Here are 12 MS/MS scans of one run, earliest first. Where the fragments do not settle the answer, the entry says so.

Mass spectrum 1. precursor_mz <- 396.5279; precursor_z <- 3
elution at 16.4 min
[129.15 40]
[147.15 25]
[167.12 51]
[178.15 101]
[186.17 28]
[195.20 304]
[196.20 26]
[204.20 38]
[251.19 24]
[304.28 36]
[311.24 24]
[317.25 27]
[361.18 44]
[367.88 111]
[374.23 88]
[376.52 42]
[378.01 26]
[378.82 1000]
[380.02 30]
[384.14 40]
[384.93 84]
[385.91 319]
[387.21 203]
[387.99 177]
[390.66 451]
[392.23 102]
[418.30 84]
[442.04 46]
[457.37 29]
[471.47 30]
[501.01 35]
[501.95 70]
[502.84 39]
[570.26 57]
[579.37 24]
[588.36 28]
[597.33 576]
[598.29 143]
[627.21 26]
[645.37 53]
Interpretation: no peptide assigned
Observed mass: 1186.562 Da

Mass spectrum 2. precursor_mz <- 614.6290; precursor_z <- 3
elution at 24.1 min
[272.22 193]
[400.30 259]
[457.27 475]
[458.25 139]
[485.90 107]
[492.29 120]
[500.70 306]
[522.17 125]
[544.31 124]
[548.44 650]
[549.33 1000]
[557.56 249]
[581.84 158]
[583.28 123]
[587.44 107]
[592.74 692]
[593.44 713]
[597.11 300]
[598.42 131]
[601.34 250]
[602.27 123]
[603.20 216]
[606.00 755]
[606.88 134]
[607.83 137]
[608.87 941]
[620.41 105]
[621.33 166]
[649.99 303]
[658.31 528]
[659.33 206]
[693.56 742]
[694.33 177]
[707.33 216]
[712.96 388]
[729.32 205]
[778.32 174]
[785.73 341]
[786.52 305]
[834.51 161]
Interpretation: LPGGTDNASAASAAGGSGPQR (90%)
Observed mass: 1840.865 Da; Residues whose order the peaks leave open: L1-A13, P19-Q20
Ion assignments:
m/z 400.30: y3+
m/z 457.27: y4+
m/z 458.25: y4+ M+1
m/z 544.31: y5+
m/z 548.44: b13-H2O++
m/z 557.56: b13++
m/z 583.28: y6-H2O+
m/z 592.74: b14++
m/z 601.34: y6+
m/z 602.27: y6+ M+1
m/z 608.87: precursor-H2O+++
m/z 621.33: b15++
m/z 649.99: b16++
m/z 658.31: y7+
m/z 659.33: y7+ M+1
m/z 693.56: b17++
m/z 712.96: b18-H2O++
m/z 729.32: y8+
m/z 834.51: b20++

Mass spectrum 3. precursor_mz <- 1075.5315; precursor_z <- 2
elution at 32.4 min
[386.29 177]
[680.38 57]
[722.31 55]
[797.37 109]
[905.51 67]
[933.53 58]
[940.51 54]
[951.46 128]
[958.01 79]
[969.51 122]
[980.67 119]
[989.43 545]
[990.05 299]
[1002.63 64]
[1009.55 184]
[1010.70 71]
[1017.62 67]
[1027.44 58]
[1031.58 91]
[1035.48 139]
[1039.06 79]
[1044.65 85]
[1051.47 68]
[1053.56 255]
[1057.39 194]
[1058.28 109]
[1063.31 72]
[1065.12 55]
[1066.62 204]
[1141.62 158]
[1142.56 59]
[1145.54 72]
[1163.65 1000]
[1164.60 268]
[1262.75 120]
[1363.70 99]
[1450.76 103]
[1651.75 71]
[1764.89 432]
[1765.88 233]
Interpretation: unassigned
Observed mass: 2149.048 Da

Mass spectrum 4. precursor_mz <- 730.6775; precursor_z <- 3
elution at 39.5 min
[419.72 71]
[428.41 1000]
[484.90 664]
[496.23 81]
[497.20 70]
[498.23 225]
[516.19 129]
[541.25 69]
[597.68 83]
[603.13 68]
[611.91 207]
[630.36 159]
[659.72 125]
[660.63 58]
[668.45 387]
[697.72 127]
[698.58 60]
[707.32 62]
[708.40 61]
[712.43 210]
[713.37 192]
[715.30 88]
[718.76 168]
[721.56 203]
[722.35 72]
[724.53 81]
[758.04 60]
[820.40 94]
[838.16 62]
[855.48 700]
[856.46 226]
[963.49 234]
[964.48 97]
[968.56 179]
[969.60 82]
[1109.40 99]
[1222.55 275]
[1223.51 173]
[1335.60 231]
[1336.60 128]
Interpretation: not identified
Observed mass: 2189.011 Da

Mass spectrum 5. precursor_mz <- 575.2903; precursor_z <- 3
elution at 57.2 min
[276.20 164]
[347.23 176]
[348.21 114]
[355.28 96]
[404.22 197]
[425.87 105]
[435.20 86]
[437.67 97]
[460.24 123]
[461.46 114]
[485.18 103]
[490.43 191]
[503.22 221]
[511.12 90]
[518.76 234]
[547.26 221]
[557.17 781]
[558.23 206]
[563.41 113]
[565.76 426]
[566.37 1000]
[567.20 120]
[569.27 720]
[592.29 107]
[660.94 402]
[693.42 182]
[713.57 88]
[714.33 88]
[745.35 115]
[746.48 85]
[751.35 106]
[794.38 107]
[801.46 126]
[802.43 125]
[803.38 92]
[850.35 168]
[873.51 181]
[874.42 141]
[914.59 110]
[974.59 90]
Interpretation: VLLM[Oxidation]EFVEGGQVNDR as its M+2 isotope (50%) or MKAQEDFDKIELEK (15%)
Observed mass: 1722.849 Da (M+2 peak)
Ion assignments for the leading candidate:
m/z 404.22: y3+
m/z 437.67: y8++
m/z 485.18: y4-H2O+
m/z 503.22: y4+
m/z 745.35: y7+

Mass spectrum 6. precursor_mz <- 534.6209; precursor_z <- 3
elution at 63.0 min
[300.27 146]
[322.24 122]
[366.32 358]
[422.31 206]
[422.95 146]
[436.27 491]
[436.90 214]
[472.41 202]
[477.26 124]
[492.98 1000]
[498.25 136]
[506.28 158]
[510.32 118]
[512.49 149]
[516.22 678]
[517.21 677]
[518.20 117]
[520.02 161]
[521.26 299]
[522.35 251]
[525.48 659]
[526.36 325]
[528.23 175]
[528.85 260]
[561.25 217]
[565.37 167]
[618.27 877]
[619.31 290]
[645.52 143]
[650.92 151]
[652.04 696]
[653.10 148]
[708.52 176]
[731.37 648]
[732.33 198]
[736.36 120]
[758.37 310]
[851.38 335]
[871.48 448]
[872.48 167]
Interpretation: ADIPLM[Oxidation]VIIGEQER as its M+2 isotope (98%)
Observed mass: 1600.841 Da (M+2 peak); Residues whose order the peaks leave open: A1-I3, P4-L5, E11-R14
Ion assignments:
m/z 300.27: b3+
m/z 366.32: y6++
m/z 422.95: y7++
m/z 472.41: y8++
m/z 510.32: b5+
m/z 528.23: precursor-H2O+++
m/z 561.25: y4+
m/z 618.27: y5+
m/z 619.31: y5+ M+1
m/z 650.92: y11++
m/z 731.37: y6+
m/z 732.33: y6+ M+1

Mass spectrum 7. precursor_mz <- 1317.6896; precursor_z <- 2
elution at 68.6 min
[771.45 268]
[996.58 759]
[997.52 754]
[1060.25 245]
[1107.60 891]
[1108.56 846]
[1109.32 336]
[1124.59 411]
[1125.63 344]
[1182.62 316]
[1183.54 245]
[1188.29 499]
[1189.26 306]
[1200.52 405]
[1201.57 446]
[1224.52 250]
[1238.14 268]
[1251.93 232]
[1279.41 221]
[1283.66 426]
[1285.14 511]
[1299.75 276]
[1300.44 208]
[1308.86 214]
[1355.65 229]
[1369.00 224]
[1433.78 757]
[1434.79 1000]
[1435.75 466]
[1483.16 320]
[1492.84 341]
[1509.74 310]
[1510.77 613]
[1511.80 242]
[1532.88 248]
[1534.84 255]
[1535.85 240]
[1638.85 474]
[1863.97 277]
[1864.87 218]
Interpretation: GSGLVGALDEAETPLVQPQPELEVGK as its M+1 isotope (35%) or GSGLVGALDEAETPLVQ[Deamidated]PQPELEVGK (25%)
Observed mass: 2633.365 Da (M+1 peak)
Ion assignments for the leading candidate:
m/z 771.45: y7+
m/z 996.58: y9+
m/z 1107.60: y10-NH3+
m/z 1124.59: y10+
m/z 1125.63: y10+ M+1
m/z 1200.52: b13+
m/z 1433.78: y13+
m/z 1509.74: b16+
m/z 1534.84: y14+
m/z 1535.85: y14+ M+1
m/z 1863.97: y17+
m/z 1864.87: y17+ M+1

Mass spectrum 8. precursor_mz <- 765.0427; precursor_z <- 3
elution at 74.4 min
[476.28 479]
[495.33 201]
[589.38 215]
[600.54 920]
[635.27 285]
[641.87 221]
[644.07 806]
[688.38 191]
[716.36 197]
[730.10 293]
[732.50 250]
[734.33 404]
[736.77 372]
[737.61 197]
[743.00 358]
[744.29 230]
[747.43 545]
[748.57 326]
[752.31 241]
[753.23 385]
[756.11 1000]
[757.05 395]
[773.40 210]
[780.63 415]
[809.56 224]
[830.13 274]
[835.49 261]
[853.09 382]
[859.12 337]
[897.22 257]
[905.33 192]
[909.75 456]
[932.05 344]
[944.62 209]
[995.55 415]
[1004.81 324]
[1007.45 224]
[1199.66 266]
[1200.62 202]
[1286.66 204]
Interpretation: GEVPC[Trioxidation]TVTTASPLDDAVLSELK (35%)
Observed mass: 2292.106 Da
Ion assignments:
m/z 476.28: y4+
m/z 495.33: y9++
m/z 589.38: y5+
m/z 600.54: y11++
m/z 635.27: b6+
m/z 644.07: y12++
m/z 688.38: y6+
m/z 716.36: b7-H2O+
m/z 730.10: y14++
m/z 734.33: b7+
m/z 780.63: y15++
m/z 830.13: y16++
m/z 835.49: b8+
m/z 853.09: b17++
m/z 909.75: b18++
m/z 1004.81: y19++
m/z 1007.45: b10+
m/z 1199.66: y11+
m/z 1200.62: y11+ M+1
m/z 1286.66: y12+

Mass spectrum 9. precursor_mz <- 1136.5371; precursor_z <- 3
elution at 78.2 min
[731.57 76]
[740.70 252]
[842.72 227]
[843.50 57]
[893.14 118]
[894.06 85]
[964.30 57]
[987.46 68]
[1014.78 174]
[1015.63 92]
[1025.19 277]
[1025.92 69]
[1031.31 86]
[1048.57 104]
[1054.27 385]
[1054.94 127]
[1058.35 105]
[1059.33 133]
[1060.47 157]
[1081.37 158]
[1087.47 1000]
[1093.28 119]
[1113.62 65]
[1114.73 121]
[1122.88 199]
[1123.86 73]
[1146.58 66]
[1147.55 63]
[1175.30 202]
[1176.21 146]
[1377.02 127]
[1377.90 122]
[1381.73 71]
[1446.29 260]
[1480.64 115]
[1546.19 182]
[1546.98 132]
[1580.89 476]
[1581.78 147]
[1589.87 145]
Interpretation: TQEPAEPQKDELLGFTDQSFSPEDAESLSVL (90%)
Observed mass: 3406.589 Da; Residues whose order the peaks leave open: T1-E6, P7-L13, G14-F15, D17-Q18, P22-L28, S29-L31
Ion assignments:
m/z 740.70: b13++
m/z 842.72: b15++
m/z 893.14: b16++
m/z 1014.78: b18++
m/z 1058.35: b19++
m/z 1059.33: y10+
m/z 1146.58: y11+
m/z 1175.30: b21++
m/z 1377.02: y25++
m/z 1480.64: b27-NH3++ or b27-H2O++
m/z 1546.19: b28++

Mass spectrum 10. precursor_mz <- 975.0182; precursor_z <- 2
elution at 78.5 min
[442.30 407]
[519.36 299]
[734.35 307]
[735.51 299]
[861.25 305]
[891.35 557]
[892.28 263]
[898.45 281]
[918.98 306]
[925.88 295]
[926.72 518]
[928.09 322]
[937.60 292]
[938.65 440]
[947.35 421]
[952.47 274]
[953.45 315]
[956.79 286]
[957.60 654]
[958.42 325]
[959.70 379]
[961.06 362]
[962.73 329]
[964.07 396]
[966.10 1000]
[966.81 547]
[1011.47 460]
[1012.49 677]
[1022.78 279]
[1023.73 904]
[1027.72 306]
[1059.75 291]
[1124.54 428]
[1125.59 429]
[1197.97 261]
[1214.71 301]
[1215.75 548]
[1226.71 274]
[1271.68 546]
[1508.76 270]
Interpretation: unidentified
Observed mass: 1948.022 Da

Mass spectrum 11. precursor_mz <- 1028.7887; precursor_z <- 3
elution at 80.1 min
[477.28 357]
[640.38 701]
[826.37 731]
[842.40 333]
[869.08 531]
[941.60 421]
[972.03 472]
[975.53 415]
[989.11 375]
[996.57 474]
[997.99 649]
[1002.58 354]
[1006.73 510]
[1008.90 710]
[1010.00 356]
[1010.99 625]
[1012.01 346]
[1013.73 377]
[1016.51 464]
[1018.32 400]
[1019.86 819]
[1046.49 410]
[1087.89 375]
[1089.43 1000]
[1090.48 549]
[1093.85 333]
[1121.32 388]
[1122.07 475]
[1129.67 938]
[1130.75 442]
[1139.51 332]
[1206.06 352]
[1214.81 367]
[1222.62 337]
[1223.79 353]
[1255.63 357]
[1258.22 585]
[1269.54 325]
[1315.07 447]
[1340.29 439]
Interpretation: LDLLNSGEGFSDVFEEEINM[Oxidation]GEYAGSDK as its M+3 isotope (60%)
Observed mass: 3083.344 Da (M+3 peak)
Ion assignments:
m/z 477.28: y5+
m/z 640.38: y6+
m/z 826.37: y8+
m/z 842.40: b8+
m/z 941.60: b17++
m/z 997.99: b18++
m/z 1018.32: y18++
m/z 1046.49: b10+

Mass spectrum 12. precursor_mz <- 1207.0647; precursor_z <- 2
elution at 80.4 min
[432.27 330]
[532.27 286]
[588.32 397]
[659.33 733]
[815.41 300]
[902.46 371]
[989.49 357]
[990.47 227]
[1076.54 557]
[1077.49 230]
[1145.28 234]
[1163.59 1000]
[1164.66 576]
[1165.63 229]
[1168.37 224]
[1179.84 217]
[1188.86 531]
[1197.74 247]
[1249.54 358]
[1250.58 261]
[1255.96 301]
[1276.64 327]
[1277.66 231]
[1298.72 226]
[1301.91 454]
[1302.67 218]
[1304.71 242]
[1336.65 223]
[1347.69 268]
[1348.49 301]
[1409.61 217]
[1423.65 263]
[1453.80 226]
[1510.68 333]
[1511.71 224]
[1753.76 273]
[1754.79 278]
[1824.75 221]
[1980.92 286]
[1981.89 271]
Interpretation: C[Carbamidomethyl]LAPSTLC[Carbamidomethyl]SFLSSSSGVAGVGAER (90%)
Observed mass: 2412.115 Da; Residues whose order the peaks leave open: C1-C8, G16-V17, G19-V20, G21-R24
Ion assignments:
m/z 432.27: y4+
m/z 588.32: y6+
m/z 659.33: y7+
m/z 815.41: y9+
m/z 902.46: y10+
m/z 989.49: y11+
m/z 990.47: b9+
m/z 1076.54: y12+
m/z 1077.49: y12+ M+1
m/z 1163.59: y13+
m/z 1164.66: y13+ M+1
m/z 1250.58: b11+
m/z 1276.64: y14+
m/z 1277.66: y14+ M+1
m/z 1423.65: y15+
m/z 1510.68: y16+
m/z 1511.71: b14+

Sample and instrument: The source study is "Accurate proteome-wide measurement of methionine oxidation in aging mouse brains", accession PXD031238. Sample from Mus musculus. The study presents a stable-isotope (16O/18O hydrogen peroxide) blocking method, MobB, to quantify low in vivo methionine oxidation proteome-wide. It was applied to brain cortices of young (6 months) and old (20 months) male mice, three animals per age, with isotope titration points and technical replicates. Experimental condition: strain: C57BL/6; material: brain cortex. The sample was digested using trypsin. Spectra from Orbitrap Fusion Lumos, fragmentation method CID. Fragment m/z values are accurate only to about 0.5.